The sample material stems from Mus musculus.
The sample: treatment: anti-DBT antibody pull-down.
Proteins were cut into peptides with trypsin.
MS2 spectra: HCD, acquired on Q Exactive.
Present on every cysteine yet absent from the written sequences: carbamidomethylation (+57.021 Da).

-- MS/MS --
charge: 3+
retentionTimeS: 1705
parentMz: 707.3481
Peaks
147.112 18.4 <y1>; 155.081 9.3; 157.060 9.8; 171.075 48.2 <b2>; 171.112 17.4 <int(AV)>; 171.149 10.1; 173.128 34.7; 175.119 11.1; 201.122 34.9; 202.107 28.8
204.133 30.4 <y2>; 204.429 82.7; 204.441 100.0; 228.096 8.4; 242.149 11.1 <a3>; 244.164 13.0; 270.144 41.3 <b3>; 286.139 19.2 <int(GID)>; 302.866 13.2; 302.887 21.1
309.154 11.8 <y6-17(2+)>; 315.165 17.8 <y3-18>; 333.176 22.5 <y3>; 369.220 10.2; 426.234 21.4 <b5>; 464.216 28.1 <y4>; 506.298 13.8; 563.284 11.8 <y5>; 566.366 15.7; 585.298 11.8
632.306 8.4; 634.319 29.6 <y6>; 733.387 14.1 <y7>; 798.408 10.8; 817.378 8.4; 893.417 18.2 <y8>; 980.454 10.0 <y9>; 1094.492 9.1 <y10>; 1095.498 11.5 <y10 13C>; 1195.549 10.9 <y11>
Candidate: (+42.01)-GAVVGIDLGTTNSCVAVMEGK, 90%
Modifications: acetylation on the N-terminus
Share of listed intensity explained: 47%
Bond coverage: 14 of 20
Organism: Mus musculus
Precursor neutral mass: 2119.022 Da